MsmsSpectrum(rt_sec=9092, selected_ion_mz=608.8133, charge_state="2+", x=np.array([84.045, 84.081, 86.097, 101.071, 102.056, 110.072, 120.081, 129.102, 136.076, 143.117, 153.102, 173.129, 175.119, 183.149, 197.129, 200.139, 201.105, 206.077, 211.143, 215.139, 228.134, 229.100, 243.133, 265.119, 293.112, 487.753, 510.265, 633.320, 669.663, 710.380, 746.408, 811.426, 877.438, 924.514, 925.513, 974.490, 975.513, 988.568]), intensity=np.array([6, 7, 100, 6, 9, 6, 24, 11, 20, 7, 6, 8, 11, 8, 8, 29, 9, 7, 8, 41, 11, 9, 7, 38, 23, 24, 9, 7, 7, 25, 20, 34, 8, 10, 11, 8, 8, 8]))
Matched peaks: 175.119 y1 +R; 633.320 y5; 746.408 y6 +L; 877.438 y7 +M; 974.490 y8 +P; 487.753 y8++; 243.133 b2 +EI; 102.056 a1; 215.139 a2; 84.045 immonium E-H2O; 86.097 immonium L/I
Best match: EIPMLEEISR (0.98)
Molecular formula: C52H89N13O18S
Calculated monoisotopic mass: 1215.6169 Da
Precursor error: -4.0 ppm
Explained intensity: 41%
Bonds covered: 5 of 9
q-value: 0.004
Neutral mass: 1215.612 Da

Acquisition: Sample details: organism: Thalassiosira pseudonana; strain: CCMP1335; material: whole cells; treatment: zinc added (no cobalt); time: log phase; medium: EDTA-buffered trace metal seawater medium. Protease: trypsin. Tandem mass spectra were obtained on Q Exactive.